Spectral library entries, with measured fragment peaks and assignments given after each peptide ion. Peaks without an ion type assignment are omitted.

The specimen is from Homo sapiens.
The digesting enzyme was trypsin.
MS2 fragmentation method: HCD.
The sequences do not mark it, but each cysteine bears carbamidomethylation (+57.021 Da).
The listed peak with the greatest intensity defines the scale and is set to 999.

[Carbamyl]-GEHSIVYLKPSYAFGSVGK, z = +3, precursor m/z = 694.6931
1012.510 : 999 = y10, 666.320 : 681 = b6, 829.386 : 516 = b7, 454.169 : 319 = b4,
567.252 : 317 = b5, 549.241 : 277 = b5-H2O, 915.458 : 259 = y9, 506.759 : 245 = y10^2,
204.134 : 223 = y2, 249.160 : 206 = YL-CO internal, 828.425 : 193 = y8, 942.468 : 171 = b8,
594.327 : 169 = y6, 367.135 : 166 = b3, 665.362 : 161 = y7, 147.113 : 159 = y1,
447.257 : 124 = y5, 436.157 : 112 = b4-H2O, 242.186 : 110 = LK internal, 277.155 : 107 = YL internal,
994.496 : 93 = y10-H2O, 419.193 : 92 = PSYA internal, 185.092 : 92 = PS internal, 566.259 : 83 = PSYAF internal,
235.108 : 78 = YA internal, 1140.602 : 77 = y11, 186.123 : 76 = y2-H2O, 207.113 : 75 = YA-CO internal
Match confidence: 99%